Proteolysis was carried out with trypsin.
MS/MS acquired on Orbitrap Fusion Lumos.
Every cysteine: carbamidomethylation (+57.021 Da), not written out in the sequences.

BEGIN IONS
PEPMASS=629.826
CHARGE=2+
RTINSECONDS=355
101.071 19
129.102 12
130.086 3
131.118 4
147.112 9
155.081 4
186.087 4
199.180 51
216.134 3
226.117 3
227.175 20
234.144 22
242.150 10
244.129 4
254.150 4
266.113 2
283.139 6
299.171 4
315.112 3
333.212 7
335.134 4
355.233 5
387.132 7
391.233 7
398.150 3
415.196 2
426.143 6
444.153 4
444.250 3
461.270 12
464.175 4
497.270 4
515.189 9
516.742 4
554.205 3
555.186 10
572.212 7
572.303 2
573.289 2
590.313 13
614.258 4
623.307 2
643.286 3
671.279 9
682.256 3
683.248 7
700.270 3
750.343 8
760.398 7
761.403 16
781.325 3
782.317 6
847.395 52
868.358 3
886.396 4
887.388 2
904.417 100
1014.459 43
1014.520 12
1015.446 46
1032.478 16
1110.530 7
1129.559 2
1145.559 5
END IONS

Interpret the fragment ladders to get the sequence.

Converting the precursor at m/z 629.826 (2+) to neutral mass gives 1257.637 Da.

y series, reading in from the C-terminus, initial value water plus a proton (19.018):
y1 147.112: +128.094 = K
y2 234.144: +87.032 = S
y3 333.212: +99.068 = V
y4 461.270: +128.058 = Q
y5 590.313: +129.043 = E
y6 750.343: +160.030 = C(+57.02)
y7 847.395: +97.052 = P
y8 904.417: +57.022 = G
y9 1032.478: +128.061 = Q
y10 1145.559: +113.081 = L/I
From the end of the y ladder to the whole peptide (MH+): 113.09 = L/I

The b ions, taken from the N-terminus, build up from a proton (1.007):
b2 227.175: +226.168 = possibly L/I + L/I
b3 355.233: +128.058 = Q

Sequence matched: ILQGPCEQVSK (theoretical mass 1257.639 Da). The ladders do not distinguish L from I.

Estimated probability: 0.99
Labelled peaks: imm Q 101.071 | y1-H2O 129.102 | y1-NH3 130.086 | y1 147.112 | int(GP) 155.081 | int(QG) 186.087 | a2 199.180 | y2-H2O 216.134 | b2 227.175 | y2 234.144 | int(LQ) 242.150 | int(QGP) 283.139 | int(LQG) 299.171 | int(GPC) 315.112 | y3 333.212 | b3 355.233 | int(PCE) 387.132 | y7-H2O++ 415.196 | int(GPCE) 444.153 | y4 461.270 | int(PCEQ) 515.189 | y9++ 516.742 | y5-H2O 572.303 | y10++ 573.289 | y5 590.313 | int(PCEQV) 614.258 | y6 750.343 | y7 847.395 | y8-NH3 887.388 | y8 904.417 | y9-H2O 1014.459 | y9-NH3 1015.446 | y9 1032.478 | y10 1145.559